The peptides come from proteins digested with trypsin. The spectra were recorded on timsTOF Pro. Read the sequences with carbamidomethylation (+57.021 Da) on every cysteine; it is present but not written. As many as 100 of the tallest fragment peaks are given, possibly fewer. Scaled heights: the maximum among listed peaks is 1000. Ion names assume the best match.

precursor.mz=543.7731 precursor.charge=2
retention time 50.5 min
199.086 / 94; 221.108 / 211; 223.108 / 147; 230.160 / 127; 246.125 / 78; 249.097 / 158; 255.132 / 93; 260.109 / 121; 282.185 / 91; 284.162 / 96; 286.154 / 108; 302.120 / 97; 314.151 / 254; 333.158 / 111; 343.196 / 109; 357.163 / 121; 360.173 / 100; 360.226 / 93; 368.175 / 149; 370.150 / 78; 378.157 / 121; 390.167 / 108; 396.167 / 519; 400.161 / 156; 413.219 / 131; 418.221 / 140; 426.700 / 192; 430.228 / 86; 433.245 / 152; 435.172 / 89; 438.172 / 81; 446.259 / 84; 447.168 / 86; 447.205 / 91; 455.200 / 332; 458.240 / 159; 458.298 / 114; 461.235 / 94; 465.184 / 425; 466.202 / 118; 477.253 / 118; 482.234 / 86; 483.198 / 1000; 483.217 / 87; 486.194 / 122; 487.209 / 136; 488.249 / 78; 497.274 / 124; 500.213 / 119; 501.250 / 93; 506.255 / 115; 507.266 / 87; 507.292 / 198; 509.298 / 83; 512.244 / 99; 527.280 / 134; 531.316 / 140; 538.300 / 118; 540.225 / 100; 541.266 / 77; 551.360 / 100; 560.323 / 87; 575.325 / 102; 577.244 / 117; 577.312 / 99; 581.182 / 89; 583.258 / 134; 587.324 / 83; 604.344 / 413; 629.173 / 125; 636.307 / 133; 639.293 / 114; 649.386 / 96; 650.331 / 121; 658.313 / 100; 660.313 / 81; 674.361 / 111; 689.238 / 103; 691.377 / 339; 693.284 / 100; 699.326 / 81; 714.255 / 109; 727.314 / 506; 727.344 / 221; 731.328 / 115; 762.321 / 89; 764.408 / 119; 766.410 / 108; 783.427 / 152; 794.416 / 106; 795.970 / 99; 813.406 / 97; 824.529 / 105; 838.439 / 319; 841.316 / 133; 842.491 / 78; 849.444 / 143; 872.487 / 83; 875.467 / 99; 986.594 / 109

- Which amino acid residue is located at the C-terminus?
  The residue is lysine (K).

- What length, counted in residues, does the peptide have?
  9 residues long.

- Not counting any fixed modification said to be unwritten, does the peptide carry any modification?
  Yes. Modification list: cyclisation to pyroglutamate on the N-terminus.

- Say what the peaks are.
  360.226 y3
507.292 y4
604.344 y5
691.377 y6
838.439 y7
488.249 y8 2+
249.097 b2
396.167 b3
483.198 b4
727.314 b6
343.196 y3-NH3
587.324 y5-NH3
378.157 b3-H2O
465.184 b4-H2O
368.175 a3
455.200 a4
699.326 a6
458.240 int(PFNV)

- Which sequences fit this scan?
  (pyro)-QHFSPFNVK (99%)

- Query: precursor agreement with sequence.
  The deviation from the calculated m/z of 543.7720 is +2.0 ppm.

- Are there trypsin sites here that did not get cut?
  None were missed.

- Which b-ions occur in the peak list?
  b2, b3, b4 and b6.

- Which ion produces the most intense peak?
  At m/z 483.198 the ion is b4, which denotes the first 4 residues (QHFS), charge 1+.